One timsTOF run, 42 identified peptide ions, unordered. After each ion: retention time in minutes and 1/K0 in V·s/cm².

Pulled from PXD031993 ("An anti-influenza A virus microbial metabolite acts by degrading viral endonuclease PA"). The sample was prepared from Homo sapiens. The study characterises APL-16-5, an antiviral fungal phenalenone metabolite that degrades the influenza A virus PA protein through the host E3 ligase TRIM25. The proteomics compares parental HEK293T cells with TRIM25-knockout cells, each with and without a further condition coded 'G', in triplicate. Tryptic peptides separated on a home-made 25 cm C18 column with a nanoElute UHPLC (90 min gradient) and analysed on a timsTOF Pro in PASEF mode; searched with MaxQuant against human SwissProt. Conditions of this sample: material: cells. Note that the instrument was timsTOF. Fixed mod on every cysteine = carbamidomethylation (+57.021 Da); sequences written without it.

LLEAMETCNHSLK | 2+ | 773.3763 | 27.7 min | 1.113
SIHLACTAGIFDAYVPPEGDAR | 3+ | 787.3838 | 62.5 min | 0.944
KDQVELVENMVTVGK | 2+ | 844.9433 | 48.4 min | 1.088
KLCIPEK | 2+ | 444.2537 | 13.8 min | 0.798
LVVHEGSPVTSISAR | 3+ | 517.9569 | 28.3 min | 0.776
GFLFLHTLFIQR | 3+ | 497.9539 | 77.8 min | 0.792
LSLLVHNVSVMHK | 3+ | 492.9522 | 37.3 min | 0.811
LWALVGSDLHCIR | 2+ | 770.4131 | 57.2 min | 1.113
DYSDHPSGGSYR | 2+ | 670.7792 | 8.0 min | 0.957
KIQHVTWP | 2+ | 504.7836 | 26.0 min | 0.846
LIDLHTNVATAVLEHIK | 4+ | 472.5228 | 67.0 min | 0.852
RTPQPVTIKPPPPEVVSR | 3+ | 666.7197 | 29.3 min | 0.907
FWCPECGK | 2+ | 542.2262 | 28.0 min | 0.860
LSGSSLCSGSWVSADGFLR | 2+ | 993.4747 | 68.4 min | 1.173
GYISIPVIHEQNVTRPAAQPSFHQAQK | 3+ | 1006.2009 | 42.6 min | 1.158
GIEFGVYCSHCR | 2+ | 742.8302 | 32.4 min | 1.037
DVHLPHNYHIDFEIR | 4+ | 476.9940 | 48.6 min | 0.828
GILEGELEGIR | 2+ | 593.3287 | 52.3 min | 0.931
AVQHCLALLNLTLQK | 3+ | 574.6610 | 59.2 min | 0.858
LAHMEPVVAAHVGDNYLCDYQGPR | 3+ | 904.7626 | 48.0 min | 1.014
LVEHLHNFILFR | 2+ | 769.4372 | 52.6 min | 1.086
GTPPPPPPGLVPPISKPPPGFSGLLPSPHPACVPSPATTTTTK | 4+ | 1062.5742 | 71.4 min | 1.128
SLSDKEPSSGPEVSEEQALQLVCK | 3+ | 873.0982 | 50.7 min | 0.965
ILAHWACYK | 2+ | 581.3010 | 27.8 min | 0.937
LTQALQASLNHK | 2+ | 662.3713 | 20.3 min | 1.005
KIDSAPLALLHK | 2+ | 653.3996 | 36.4 min | 0.994
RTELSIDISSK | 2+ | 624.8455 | 28.5 min | 0.934
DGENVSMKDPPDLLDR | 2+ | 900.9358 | 42.0 min | 1.122
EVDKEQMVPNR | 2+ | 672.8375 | 10.7 min | 0.962
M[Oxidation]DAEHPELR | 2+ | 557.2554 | 8.7 min | 0.885
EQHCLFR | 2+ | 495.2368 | 13.8 min | 0.840
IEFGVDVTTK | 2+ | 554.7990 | 42.6 min | 0.902
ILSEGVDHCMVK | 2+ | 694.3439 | 21.9 min | 1.034
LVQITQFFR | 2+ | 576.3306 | 68.3 min | 0.900
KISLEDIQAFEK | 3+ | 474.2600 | 49.7 min | 0.807
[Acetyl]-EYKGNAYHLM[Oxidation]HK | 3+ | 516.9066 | 9.3 min | 0.845
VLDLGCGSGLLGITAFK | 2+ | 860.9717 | 80.8 min | 1.130
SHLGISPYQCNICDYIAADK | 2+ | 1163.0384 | 53.7 min | 1.267
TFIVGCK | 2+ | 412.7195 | 24.1 min | 0.777
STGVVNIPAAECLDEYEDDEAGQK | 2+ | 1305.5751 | 58.6 min | 1.333
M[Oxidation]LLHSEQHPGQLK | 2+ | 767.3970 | 10.1 min | 1.060
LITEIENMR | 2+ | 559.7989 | 39.4 min | 0.894